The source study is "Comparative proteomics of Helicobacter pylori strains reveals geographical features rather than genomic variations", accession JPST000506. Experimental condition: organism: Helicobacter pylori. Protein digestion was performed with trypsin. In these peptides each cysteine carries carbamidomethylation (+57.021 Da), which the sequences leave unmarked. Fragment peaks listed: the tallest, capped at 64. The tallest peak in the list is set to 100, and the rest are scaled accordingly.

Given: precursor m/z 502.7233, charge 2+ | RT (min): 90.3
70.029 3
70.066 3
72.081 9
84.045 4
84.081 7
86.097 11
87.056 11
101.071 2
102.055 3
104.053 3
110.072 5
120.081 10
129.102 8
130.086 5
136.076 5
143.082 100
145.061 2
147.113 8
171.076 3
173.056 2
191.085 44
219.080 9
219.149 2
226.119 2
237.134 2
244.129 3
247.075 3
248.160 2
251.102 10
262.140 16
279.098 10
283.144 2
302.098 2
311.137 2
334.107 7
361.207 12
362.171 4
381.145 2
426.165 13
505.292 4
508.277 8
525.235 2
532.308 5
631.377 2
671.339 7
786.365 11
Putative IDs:
* SMDYFVDK (99%)
PTMs: none; Molecular formula: C45H65N9O15S; Calculated mass: 1003.4321 Da; Precursor error: -0.0 ppm; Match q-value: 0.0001; Source protein: Bifunctional DNA-directed RNA polymerase subunit beta-beta' (rpoBC, O25806); Location: 2695-2702; Species: Helicobacter pylori; Residues the ladder does not order: S1-M2
Peak annotations: immonium V = 72.081 | immonium K-NH3 = 84.081 | immonium M = 104.053 | immonium F = 120.081 | y1-H2O = 129.102 | y1-NH3 = 130.086 | immonium Y = 136.076 | y1 = 147.113 | a2 = 191.085 | b2 = 219.080 | y2-H2O = 244.129 | internal-MD = 247.075 | internal-DY-CO = 251.102 | y2 = 262.140 | internal-DY = 279.098 | internal-YF-CO = 283.144 | internal-YF = 311.137 | b3 = 334.107 | y3 = 361.207 | internal-FVD = 362.171 | internal-DYF = 426.165 | y4 = 508.277 | internal-DYFV = 525.235 | y5 = 671.339 | y6 = 786.365